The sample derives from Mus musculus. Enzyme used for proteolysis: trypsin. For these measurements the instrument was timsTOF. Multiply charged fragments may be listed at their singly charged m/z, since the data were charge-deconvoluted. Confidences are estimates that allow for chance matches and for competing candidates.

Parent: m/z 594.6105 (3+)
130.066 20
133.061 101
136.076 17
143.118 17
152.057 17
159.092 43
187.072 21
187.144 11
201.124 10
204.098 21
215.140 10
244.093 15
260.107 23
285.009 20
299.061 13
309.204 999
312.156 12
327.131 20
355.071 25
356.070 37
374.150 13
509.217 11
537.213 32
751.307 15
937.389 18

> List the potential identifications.
VC(cam)NYVDWIQDTIAAN, probability 99%

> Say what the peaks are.
133.061: y1
159.092: immonium W
537.213: b4
260.107: b2
187.072: y2-NH3
204.098: y2
937.389: b7
136.076: immonium Y
751.307: b6
374.150: b3
509.217: a4

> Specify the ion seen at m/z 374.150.
For m/z 374.150, the assignment is b3: the first 3 residues (VCN), charge 1+.

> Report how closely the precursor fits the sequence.
Calculation gives m/z 594.6103, hence an error of +0.4 ppm.

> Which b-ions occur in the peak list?
b2, b3, b4, b6 and b7.

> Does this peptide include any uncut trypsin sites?
No site was missed.